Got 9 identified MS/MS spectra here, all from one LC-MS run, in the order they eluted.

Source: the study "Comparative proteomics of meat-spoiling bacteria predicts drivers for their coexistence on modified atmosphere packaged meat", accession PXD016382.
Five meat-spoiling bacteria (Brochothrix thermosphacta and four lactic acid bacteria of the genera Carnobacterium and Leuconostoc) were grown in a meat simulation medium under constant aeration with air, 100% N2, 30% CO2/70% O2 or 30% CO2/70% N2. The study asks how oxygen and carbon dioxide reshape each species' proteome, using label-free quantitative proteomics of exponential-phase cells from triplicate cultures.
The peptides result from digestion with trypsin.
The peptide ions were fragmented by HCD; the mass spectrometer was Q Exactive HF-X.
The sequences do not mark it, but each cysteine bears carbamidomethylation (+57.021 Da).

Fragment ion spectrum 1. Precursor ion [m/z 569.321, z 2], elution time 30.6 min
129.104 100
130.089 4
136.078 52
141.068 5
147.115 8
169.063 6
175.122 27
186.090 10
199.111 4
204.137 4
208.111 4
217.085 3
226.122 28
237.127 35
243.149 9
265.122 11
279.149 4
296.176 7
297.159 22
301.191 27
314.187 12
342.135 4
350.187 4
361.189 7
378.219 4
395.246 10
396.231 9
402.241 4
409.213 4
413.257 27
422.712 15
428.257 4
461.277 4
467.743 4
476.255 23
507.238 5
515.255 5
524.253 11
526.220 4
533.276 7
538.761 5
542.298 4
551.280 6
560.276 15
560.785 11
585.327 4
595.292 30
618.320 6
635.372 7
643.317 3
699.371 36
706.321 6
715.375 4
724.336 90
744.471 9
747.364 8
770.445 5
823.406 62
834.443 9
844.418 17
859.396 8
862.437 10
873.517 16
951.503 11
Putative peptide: TYEAIVKGEK
Conf.: 90%
Mods: none
Explained peaks: 129.104: y1-H2O; 130.089: y1-NH3; 136.078: immonium Y; 147.115: y1; 237.127: a2; 265.122: b2; 428.257: y8-H2O++; 461.277: y4; 560.276: b5-H2O; 744.471: y7; 873.517: y8
Another precursor seems to contribute: M[+15.9949]IRPANYPEDTTPGK [z=3] - 204.137: y2; 301.191: y3; 402.241: y4; 585.327: b5; 618.320: y6; 699.371: b6; 747.364: y7; 844.418: y8; 862.437: b7

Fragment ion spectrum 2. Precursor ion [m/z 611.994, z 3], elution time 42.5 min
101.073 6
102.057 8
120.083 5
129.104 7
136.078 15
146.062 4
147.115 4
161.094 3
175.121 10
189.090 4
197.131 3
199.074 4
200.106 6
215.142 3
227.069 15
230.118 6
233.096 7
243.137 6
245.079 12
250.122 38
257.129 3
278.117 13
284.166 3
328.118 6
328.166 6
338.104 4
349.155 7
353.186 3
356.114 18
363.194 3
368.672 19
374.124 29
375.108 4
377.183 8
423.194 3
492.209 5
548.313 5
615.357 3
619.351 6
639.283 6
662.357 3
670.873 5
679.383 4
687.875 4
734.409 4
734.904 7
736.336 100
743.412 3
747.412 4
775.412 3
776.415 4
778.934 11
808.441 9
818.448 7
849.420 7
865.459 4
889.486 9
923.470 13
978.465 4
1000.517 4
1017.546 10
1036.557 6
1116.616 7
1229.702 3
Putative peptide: NYAQQLVQAAQAGKTDK
Conf.: 99%
Mods: none
Explained peaks: 101.073: immonium Q; 129.104: y1-H2O; 136.078: immonium Y; 147.115: y1; 250.122: a2; 257.129: internal QAG; 278.117: b2; 328.166: internal AQQ; 349.155: b3; 363.194: y3; 548.313: y5; 615.357: y12++; 619.351: y6; 670.873: y13-NH3++; 679.383: y13++; 734.409: y14-H2O++; 734.904: y14-NH3++; 743.412: y14++; 747.412: y7; 778.934: y15++; 818.448: y8; 889.486: y9; 1000.517: y10-NH3; 1017.546: y10; 1116.616: y11; 1229.702: y12
Another precursor seems to contribute: EDELPFDSDR [z=2] - 175.121: y1; 245.079: b2; 374.124: b3; 377.183: y3; 492.209: y4; 639.283: y5; 736.336: y6; 849.420: y7; 978.465: y8

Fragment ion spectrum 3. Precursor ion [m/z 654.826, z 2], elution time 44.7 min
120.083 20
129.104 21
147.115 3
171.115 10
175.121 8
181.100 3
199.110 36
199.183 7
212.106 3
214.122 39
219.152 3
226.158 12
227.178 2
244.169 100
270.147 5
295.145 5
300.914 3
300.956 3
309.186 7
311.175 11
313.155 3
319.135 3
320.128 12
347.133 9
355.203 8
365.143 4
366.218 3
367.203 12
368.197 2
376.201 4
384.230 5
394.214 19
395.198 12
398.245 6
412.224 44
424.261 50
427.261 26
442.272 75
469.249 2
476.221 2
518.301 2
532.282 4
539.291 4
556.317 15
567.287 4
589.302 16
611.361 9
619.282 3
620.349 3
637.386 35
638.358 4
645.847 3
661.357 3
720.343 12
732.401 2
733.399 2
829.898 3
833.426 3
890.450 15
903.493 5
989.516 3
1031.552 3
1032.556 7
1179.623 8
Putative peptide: GDFVGIMGPSGSGK
Conf.: 90%
Mods: none
Explained peaks: 120.083: immonium F; 129.104: y1-H2O; 147.115: y1; 320.128: b3; 476.221: b5; 532.282: y6; 589.302: b6; 720.343: b7; 833.426: y9; 890.450: y10; 989.516: y11

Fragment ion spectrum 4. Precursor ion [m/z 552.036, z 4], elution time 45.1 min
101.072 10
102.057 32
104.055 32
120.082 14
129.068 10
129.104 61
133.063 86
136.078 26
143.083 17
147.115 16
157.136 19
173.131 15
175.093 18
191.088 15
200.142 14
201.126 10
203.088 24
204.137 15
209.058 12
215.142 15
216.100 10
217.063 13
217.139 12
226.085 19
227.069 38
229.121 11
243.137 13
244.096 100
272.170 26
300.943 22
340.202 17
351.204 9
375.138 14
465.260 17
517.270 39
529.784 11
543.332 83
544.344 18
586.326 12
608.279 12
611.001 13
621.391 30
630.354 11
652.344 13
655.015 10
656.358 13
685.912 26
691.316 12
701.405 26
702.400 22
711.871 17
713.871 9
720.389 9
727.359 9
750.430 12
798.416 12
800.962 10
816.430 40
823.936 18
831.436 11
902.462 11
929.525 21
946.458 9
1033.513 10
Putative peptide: DQMAIDKTMIELDGTPNKGK
Conf.: 99%
Mods: none
Explained peaks: 101.072: immonium Q; 102.057: immonium E; 104.055: immonium M; 129.104: y1-H2O; 147.115: y1; 204.137: y2; 216.100: a2; 226.085: b2-H2O; 227.069: b2-NH3; 244.096: b2; 272.170: y5++; 340.202: internal PNK; 351.204: y7++; 375.138: b3; 465.260: y9++; 529.784: y10++; 543.332: y5; 586.326: y11++; 611.001: y17+++; 701.405: y7; 798.416: y8-H2O; 816.430: y8; 823.936: y15++; 929.525: y9

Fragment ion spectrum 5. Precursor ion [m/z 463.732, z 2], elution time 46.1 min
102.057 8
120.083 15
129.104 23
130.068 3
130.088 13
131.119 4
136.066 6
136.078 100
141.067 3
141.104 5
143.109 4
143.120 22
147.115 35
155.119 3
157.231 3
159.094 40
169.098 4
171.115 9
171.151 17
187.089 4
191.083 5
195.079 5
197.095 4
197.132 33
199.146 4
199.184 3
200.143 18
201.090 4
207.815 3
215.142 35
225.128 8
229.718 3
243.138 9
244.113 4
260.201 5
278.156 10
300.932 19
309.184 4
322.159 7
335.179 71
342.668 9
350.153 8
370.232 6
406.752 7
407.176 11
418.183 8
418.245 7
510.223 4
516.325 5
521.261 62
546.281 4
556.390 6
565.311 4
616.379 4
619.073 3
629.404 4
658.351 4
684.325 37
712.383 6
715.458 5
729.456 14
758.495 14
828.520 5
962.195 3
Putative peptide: ELYWGMK
Conf.: 99%
Mods: none; Protein: Inositol monophosphatase (CKN69_11220, A0A7Z8CXJ4)
Explained peaks: 102.057: a1; 129.104: y1-H2O; 130.088: y1-NH3; 136.078: immonium Y; 147.115: y1; 159.094: immonium W; 215.142: a2; 225.128: b2-H2O; 243.138: b2; 244.113: internal WG; 278.156: y2; 322.159: internal YW-CO; 335.179: y3; 342.668: y5++; 350.153: internal YW; 407.176: internal YWG; 521.261: y4; 684.325: y5

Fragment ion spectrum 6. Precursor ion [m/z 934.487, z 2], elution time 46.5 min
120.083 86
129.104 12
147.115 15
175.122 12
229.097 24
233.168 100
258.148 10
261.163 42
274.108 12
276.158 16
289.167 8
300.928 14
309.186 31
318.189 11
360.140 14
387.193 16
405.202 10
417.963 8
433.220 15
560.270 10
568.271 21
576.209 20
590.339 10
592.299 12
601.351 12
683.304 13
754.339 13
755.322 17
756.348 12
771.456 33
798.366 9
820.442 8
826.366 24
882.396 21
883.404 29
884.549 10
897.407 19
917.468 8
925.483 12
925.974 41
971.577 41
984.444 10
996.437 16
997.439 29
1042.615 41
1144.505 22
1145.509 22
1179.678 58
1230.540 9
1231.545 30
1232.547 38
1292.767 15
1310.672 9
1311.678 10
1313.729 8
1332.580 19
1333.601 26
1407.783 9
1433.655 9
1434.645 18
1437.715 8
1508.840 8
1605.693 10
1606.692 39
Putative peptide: NNMTDIHASIGLAQINR
Conf.: 99%
Mods: none; Protein: Capsular biosynthesis protein (CKN69_01935, A0A7Z8G6P2)
Explained peaks: 175.122: y1; 229.097: b2; 258.148: internal SIG; 289.167: y2; 360.140: b3; 576.209: b5; 590.339: y11++; 601.351: y5; 771.456: y7; 798.366: a7; 820.442: y15++; 826.366: b7; 884.549: y8; 897.407: b8; 925.483: precursor-H2O++; 925.974: precursor-NH3++; 971.577: y9; 984.444: b9; 1042.615: y10; 1179.678: y11; 1292.767: y12; 1407.783: y13; 1508.840: y14

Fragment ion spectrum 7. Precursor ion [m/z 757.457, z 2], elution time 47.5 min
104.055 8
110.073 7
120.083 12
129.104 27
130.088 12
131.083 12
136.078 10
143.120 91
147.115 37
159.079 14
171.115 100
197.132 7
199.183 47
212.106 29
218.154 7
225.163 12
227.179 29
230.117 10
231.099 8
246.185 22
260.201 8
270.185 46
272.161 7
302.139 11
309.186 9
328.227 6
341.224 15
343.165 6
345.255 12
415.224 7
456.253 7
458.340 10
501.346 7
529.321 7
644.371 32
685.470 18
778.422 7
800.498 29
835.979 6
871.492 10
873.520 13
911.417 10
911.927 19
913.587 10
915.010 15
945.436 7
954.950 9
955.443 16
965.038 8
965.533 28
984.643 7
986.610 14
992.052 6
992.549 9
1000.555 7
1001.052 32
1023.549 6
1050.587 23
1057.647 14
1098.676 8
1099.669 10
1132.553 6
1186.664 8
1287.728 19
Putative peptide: LITEALDEKGALLK
Conf.: 99%
Mods: none; Protein: Isoleucine--tRNA ligase (ileS, A0AAW8R899)
Explained peaks: 129.104: y1-H2O; 130.088: y1-NH3; 147.115: y1; 199.183: a2; 227.179: b2; 260.201: y2; 302.139: internal TEA; 328.227: b3; 415.224: internal ITEA; 501.346: y5; 529.321: y10++; 644.371: y12++; 873.520: y8; 986.610: y9; 1057.647: y10; 1287.728: y12
Another precursor seems to contribute: AVVATSAEEANKNAIDGGILVVK [z=3] - 171.115: b2; 246.185: y2; 270.185: b3; 341.224: b4; 345.255: y3; 458.340: y4; 685.470: y7; 800.498: y8; 913.587: y9

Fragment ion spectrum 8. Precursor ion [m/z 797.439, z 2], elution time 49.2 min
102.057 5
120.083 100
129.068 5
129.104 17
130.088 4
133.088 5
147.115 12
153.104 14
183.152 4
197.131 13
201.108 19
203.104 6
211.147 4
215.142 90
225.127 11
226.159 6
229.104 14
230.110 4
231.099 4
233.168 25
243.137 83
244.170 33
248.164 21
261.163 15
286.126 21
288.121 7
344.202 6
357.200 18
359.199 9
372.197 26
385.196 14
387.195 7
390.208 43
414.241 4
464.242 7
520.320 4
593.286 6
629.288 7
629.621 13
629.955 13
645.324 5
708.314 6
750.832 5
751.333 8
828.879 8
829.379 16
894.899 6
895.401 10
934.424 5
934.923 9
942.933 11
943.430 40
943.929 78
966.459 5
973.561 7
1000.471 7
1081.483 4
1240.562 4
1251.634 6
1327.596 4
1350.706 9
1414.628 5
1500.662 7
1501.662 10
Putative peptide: FLTQMPTRFEVPK
Conf.: 90%
Mods: none
Explained peaks: 102.057: immonium E; 120.083: immonium F; 129.104: y1-H2O; 130.088: y1-NH3; 147.115: y1; 226.159: y2-H2O; 233.168: a2; 244.170: y2; 261.163: b2; 344.202: b3-H2O; 973.561: y8; 1251.634: b10; 1350.706: b11
Another precursor seems to contribute: EIFLPM[+15.9949]GVASSSADEKDESETK [z=3] - 243.137: b2; 248.164: y2; 390.208: b3; 464.242: y4; 593.286: y5; 708.314: y6

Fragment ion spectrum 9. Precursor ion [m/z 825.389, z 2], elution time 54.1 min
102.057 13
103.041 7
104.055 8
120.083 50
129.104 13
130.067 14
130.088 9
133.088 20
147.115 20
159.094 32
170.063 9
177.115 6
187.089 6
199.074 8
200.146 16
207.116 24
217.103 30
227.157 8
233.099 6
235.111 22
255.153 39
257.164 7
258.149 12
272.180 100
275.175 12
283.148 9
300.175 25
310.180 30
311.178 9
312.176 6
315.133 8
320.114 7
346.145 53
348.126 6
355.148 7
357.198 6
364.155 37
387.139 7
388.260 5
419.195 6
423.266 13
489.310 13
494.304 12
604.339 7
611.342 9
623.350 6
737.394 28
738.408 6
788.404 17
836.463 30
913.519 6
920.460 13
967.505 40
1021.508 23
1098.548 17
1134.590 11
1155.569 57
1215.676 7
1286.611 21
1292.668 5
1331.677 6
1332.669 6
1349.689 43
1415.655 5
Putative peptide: FSEMGMMVNEAIYK
Conf.: 90%
Mods: none
Explained peaks: 102.057: immonium E; 104.055: immonium M; 120.083: immonium F; 129.104: y1-H2O; 130.088: y1-NH3; 147.115: y1; 207.116: a2; 217.103: b2-H2O; 235.111: b2; 310.180: y2; 315.133: internal NEA; 320.114: internal MGM; 346.145: b3-H2O; 348.126: internal SEM; 364.155: b3; 423.266: y3; 494.304: y4; 623.350: y5; 737.394: y6; 836.463: y7; 967.505: y8; 1098.548: y9; 1155.569: y10; 1286.611: y11; 1415.655: y12